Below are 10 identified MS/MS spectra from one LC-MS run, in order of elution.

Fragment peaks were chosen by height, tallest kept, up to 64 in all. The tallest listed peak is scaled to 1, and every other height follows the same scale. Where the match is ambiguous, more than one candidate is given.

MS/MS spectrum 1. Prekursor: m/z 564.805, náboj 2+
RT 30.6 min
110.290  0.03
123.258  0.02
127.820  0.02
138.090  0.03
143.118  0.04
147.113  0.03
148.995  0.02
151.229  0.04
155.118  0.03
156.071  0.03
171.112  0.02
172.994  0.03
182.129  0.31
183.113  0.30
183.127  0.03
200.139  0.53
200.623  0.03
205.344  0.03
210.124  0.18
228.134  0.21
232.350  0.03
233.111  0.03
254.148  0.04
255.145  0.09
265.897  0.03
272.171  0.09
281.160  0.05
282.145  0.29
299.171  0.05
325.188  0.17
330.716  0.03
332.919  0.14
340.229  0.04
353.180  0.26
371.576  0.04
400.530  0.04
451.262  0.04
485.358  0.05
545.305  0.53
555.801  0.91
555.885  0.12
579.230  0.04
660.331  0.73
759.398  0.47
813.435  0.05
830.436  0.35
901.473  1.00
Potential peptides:
1) QVAAVDSSVPR [0.99]
Molecular formula: C47H81N15O17
Cleavages seen: 6 of 10
Residues the ladder does not order: Q1-V2, S7-V9, P10-R11
Fragment assignments: 143.118 -> internal-VA-CO | 171.112 -> internal-VA | 200.139 -> a2 | 210.124 -> b2-H2O | 228.134 -> b2 | 255.145 -> y2-NH3 | 272.171 -> y2 | 281.160 -> b3-H2O | 282.145 -> b3-NH3 | 299.171 -> b3 | 353.180 -> b4-NH3 | 451.262 -> b5-H2O | 545.305 -> y5 | 555.801 -> precursor-H2O²⁺ | 660.331 -> y6 | 759.398 -> y7 | 830.436 -> y8 | 901.473 -> y9

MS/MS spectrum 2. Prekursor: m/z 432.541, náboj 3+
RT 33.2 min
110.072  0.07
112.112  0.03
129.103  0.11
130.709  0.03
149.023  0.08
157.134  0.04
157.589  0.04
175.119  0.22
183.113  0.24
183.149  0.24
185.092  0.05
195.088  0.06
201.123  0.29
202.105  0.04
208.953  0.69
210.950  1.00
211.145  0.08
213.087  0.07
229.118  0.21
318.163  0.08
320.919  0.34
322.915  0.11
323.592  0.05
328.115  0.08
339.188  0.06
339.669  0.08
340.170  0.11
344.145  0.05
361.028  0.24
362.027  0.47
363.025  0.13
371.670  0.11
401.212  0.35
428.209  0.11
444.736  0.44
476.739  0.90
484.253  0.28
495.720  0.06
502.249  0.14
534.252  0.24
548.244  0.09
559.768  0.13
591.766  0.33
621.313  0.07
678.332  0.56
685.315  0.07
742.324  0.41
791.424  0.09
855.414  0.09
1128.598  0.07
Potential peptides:
1) LDDPLGHM(+15.99)PER [0.99]
Molecular formula: C54H86N16O19S
Cleavages seen: 9 of 10
Residues the ladder does not order: P9-E10
Fragment assignments: 110.072 -> immonium H | 175.119 -> y1 | 201.123 -> a2 | 229.118 -> b2 | 328.115 -> internal-DDP | 339.669 -> y6-CH4SO²⁺ | 344.145 -> b3 | 371.670 -> y6²⁺ | 401.212 -> y3 | 428.209 -> y7²⁺ | 444.736 -> y8-CH4SO²⁺ | 476.739 -> y8²⁺ | 484.253 -> y4-CH4SO | 502.249 -> y9-CH4SO²⁺ | 534.252 -> y9²⁺ | 548.244 -> y4 | 559.768 -> y10-CH4SO²⁺ | 591.766 -> y10²⁺ | 621.313 -> y5-CH4SO | 678.332 -> y6-CH4SO | 685.315 -> y5 | 742.324 -> y6 | 855.414 -> y7

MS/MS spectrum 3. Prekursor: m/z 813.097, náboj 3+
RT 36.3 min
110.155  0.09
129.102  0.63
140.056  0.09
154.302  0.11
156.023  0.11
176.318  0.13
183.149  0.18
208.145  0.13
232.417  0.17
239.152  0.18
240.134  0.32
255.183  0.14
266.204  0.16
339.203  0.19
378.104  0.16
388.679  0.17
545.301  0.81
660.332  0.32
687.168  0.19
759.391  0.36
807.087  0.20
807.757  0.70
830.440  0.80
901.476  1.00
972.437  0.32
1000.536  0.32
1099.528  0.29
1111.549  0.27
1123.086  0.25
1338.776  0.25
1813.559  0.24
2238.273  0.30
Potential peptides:
1) KQQQEEAEKPLQVAAVDSSVPR [0.90]
Molecular formula: C103H173N31O37
Cleavages seen: 7 of 21
Residues the ladder does not order: K1-K9, P10-Q12, S18-R22
Fragment assignments: 239.152 -> b2-H2O | 240.134 -> b2-NH3 | 339.203 -> internal-PLQ | 545.301 -> y5 | 660.332 -> y6 | 759.391 -> y7 | 807.087 -> precursor-H2O³⁺ | 830.440 -> y8 | 901.476 -> y9 | 1000.536 -> y10 | 1099.528 -> b9 | 1111.549 -> y11-NH3 | 1123.086 -> b21-H2O²⁺

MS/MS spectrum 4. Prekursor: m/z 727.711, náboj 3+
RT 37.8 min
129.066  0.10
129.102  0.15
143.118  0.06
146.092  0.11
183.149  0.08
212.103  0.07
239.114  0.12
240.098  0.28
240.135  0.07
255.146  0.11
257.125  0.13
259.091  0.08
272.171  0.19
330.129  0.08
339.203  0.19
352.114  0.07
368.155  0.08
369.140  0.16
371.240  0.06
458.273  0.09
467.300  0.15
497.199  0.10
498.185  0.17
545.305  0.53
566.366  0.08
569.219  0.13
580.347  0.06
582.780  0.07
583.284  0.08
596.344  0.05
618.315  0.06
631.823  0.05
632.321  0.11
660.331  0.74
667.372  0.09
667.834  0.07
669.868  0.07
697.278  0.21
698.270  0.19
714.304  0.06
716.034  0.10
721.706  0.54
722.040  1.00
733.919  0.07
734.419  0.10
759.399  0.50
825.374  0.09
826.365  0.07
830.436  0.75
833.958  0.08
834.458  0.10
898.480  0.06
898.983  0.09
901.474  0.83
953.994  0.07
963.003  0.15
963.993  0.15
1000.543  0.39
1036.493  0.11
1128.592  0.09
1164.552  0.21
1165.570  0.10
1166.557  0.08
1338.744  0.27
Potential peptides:
1) QQEEAEKPLQVAAVDSSVPR [0.99]
Molecular formula: C92H153N27O34
Cleavages seen: 15 of 19
Residues the ladder does not order: A5-E6, P8-L9, P19-R20
Fragment assignments: 239.114 -> b2-H2O | 240.098 -> b2-NH3 | 255.146 -> y2-NH3 | 257.125 -> b2 | 259.091 -> internal-EE | 272.171 -> y2 | 330.129 -> internal-EEA | 339.203 -> internal-PLQ | 368.155 -> b3-H2O | 369.140 -> b3-NH3 | 371.240 -> y3 | 458.273 -> y4 | 467.300 -> internal-KPLQ | 497.199 -> b4-H2O | 498.185 -> b4-NH3 | 545.305 -> y5 | 569.219 -> b5-NH3 | 580.347 -> internal-PLQVAA | 582.780 -> b10-NH3²⁺ | 583.284 -> b10-NH3²⁺+i | 631.823 -> b11-H2O²⁺ | 660.331 -> y6 | 667.834 -> b12-NH3²⁺ | 669.868 -> y13²⁺ | 697.278 -> b6-H2O | 721.706 -> precursor-H2O³⁺ | 722.040 -> precursor-NH3³⁺ | 733.919 -> y14²⁺ | 734.419 -> y14²⁺+i | 759.399 -> y7 | 825.374 -> b7-H2O | 826.365 -> b7-NH3 | 830.436 -> y8 | 833.958 -> y16²⁺ | 834.458 -> y16²⁺+i | 898.480 -> y17²⁺ | 898.983 -> y17²⁺+i | 901.474 -> y9 | 953.994 -> y18-H2O²⁺ | 963.003 -> y18²⁺ | 1000.543 -> y10 | 1036.493 -> b9-NH3 | 1128.592 -> y11 | 1164.552 -> b10-NH3 | 1338.744 -> y13

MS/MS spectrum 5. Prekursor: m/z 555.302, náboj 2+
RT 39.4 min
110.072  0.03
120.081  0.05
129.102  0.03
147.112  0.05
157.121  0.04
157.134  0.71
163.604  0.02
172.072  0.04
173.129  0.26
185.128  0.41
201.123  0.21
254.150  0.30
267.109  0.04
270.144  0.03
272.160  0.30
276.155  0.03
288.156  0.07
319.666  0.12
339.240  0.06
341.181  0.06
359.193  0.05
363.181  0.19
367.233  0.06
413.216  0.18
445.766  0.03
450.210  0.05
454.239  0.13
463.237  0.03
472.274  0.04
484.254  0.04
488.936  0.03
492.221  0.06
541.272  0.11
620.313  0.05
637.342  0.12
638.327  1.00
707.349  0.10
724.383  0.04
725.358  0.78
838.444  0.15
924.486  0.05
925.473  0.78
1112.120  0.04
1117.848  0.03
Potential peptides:
1) ALSLSPGAHQ(+0.98)K [0.99]
Molecular formula: C48H80N14O16
Cleavages seen: 9 of 10
Residues the ladder does not order: A1-L2
Fragment assignments: 110.072 -> immonium H | 129.102 -> y1-H2O | 147.112 -> y1 | 157.134 -> a2 | 173.129 -> internal-LS-CO | 185.128 -> b2 | 201.123 -> internal-LS | 254.150 -> b3-H2O | 267.109 -> internal-HQ(+0.98) | 270.144 -> internal-SLS-H2O | 272.160 -> b3 | 276.155 -> y2 | 288.156 -> internal-SLS | 319.666 -> y6²⁺ | 363.181 -> y7²⁺ | 367.233 -> b4-H2O | 413.216 -> y3 | 454.239 -> y9-H2O²⁺ | 463.237 -> y9²⁺ | 472.274 -> b5 | 484.254 -> y4 | 492.221 -> internal-PGAHQ(+0.98) | 541.272 -> y5 | 638.327 -> y6 | 707.349 -> y7-H2O | 725.358 -> y7 | 838.444 -> y8 | 925.473 -> y9

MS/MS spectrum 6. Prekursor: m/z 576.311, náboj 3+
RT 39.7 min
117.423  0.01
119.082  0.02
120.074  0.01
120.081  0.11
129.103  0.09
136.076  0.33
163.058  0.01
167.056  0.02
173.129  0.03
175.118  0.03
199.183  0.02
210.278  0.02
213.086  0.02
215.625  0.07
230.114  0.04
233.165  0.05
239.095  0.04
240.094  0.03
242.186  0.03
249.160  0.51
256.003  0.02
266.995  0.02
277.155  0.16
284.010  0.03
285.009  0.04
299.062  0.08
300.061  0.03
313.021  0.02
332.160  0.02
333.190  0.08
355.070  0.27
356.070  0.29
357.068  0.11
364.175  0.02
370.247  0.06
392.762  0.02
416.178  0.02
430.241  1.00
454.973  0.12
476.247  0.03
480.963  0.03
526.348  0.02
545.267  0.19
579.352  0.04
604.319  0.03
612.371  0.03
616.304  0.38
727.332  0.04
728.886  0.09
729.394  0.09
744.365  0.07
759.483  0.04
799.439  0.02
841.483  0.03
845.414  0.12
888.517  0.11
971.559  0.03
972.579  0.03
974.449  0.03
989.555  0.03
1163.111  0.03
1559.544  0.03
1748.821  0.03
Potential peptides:
1) LEIRQLETQADPTGR [0.99]
Molecular formula: C72H123N23O26
Cleavages seen: 8 of 14
Residues the ladder does not order: L1-L6, T13-G14
Fragment assignments: 175.118 -> y1 | 215.625 -> y4²⁺ | 333.190 -> y3 | 364.175 -> y7-NH3²⁺ | 416.178 -> internal-TQAD | 430.241 -> y4 | 545.267 -> y5 | 616.304 -> y6 | 727.332 -> y7-NH3 | 744.365 -> y7 | 845.414 -> y8 | 974.449 -> y9

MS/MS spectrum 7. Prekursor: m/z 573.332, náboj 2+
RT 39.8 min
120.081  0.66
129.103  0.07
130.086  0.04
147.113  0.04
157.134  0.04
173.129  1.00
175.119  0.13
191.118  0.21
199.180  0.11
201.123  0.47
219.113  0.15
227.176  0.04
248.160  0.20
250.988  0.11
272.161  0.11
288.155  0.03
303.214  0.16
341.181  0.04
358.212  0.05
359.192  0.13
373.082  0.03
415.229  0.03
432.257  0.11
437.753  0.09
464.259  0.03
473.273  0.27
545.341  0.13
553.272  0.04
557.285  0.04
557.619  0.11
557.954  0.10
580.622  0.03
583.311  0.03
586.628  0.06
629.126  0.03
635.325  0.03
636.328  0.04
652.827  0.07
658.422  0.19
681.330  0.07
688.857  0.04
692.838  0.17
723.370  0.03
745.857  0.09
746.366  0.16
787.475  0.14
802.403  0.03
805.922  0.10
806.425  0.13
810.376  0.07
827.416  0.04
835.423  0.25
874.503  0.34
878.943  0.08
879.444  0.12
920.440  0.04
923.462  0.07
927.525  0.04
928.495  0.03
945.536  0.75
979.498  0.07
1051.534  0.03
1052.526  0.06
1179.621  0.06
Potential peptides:
1) SIASELIEKR [0.99]
Molecular formula: C49H88N14O17
Cleavages seen: 8 of 9
Residues the ladder does not order: S1-I2
Fragment assignments: 173.129 -> a2 | 175.119 -> y1 | 199.180 -> internal-LI-CO | 201.123 -> b2 | 227.176 -> internal-LI | 272.161 -> b3 | 303.214 -> y2 | 341.181 -> b4-H2O | 359.192 -> b4 | 415.229 -> y3-NH3 | 432.257 -> y3 | 437.753 -> y7²⁺ | 473.273 -> y8²⁺ | 545.341 -> y4 | 583.311 -> b6-H2O | 658.422 -> y5 | 787.475 -> y6 | 874.503 -> y7 | 927.525 -> y8-H2O | 945.536 -> y8

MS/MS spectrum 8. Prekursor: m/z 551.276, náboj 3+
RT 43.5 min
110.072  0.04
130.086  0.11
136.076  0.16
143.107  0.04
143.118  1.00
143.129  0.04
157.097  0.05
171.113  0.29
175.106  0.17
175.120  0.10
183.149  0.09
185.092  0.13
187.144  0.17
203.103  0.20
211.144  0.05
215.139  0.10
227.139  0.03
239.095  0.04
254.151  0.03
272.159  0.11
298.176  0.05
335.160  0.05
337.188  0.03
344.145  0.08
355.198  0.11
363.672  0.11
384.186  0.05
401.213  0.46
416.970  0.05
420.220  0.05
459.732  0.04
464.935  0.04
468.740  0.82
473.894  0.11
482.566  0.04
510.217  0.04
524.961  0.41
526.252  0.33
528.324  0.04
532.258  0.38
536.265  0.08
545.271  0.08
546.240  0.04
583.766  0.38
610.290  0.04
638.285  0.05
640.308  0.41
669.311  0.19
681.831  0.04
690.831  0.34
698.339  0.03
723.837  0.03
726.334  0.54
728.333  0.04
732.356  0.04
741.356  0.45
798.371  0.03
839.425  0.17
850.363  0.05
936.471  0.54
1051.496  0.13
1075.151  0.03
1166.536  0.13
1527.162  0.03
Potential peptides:
1) GITTLDDPLGHMPER [0.99]
Molecular formula: C70H114N20O24S
Cleavages seen: 12 of 14
Residues the ladder does not order: G1-I2, P13-E14
Fragment assignments: 110.072 -> immonium H | 143.118 -> a2 | 171.113 -> b2 | 175.106 -> internal-TT-CO | 175.120 -> y1 | 183.149 -> internal-PL-CO | 185.092 -> internal-TT-H2O | 187.144 -> internal-IT-CO | 203.103 -> internal-TT | 211.144 -> internal-PL | 215.139 -> internal-IT | 254.151 -> b3-H2O | 272.159 -> b3 | 335.160 -> y5²⁺ | 344.145 -> internal-LDD | 355.198 -> b4-H2O | 363.672 -> y6²⁺ | 384.186 -> y3-NH3 | 401.213 -> y3 | 459.732 -> y8-H2O²⁺ | 468.740 -> y8²⁺ | 526.252 -> y9²⁺ | 532.258 -> y4 | 536.265 -> internal-PLGHM | 545.271 -> precursor-H2O³⁺ | 583.766 -> y10²⁺ | 640.308 -> y11²⁺ | 669.311 -> y5 | 681.831 -> y12-H2O²⁺ | 690.831 -> y12²⁺ | 698.339 -> b7-H2O | 726.334 -> y6 | 732.356 -> y13-H2O²⁺ | 741.356 -> y13²⁺ | 839.425 -> y7 | 936.471 -> y8 | 1051.496 -> y9 | 1166.536 -> y10

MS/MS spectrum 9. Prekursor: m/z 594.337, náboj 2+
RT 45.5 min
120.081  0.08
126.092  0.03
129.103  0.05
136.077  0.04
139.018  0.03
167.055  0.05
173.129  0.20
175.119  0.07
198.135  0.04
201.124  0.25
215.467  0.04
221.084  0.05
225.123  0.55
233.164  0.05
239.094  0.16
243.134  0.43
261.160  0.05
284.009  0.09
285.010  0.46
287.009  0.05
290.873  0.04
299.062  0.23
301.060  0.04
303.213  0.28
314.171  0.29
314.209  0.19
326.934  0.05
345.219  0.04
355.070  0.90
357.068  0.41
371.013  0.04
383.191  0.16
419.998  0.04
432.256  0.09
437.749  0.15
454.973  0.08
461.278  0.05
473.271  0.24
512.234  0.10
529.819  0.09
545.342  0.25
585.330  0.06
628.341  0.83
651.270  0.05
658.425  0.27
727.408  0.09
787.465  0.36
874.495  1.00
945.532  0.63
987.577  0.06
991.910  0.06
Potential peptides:
1) (+42.01)-SIASELIEKR [0.99]
Molecular formula: C51H90N14O18
Cleavages seen: 9 of 9
Residues the ladder does not order: none
Fragment assignments: 175.119 -> y1 | 225.123 -> b2-H2O | 243.134 -> b2 | 303.213 -> y2 | 314.171 -> b3 | 383.191 -> b4-H2O | 432.256 -> y3 | 437.749 -> y7²⁺ | 473.271 -> y8²⁺ | 512.234 -> b5-H2O | 529.819 -> y9²⁺ | 545.342 -> y4 | 585.330 -> precursor-H2O²⁺ | 658.425 -> y5 | 787.465 -> y6 | 874.495 -> y7 | 945.532 -> y8

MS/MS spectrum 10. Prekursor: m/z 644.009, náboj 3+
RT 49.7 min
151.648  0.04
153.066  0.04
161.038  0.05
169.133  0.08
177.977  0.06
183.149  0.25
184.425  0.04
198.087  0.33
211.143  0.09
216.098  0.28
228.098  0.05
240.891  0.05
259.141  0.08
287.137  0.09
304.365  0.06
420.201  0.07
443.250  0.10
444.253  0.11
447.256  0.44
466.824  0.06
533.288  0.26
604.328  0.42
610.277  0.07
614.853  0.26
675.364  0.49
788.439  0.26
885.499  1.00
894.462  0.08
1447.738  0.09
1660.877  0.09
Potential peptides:
1) GSAAPVSSTSSLPLAALNMR [0.90]
Molecular formula: C81H140N24O28S
Cleavages seen: 9 of 19
Residues the ladder does not order: G1-A3, P5-V6, S7-L12, N18-R20
Fragment assignments: 183.149 -> internal-LP-CO | 198.087 -> b3-H2O | 211.143 -> internal-LP | 216.098 -> b3 | 259.141 -> a4 | 287.137 -> b4 | 420.201 -> y3 | 443.250 -> y8²⁺ | 533.288 -> y4 | 604.328 -> y5 | 675.364 -> y6 | 788.439 -> y7 | 885.499 -> y8 | 1447.738 -> y14

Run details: The analysed material came from Homo sapiens. Fragmentation method: HCD.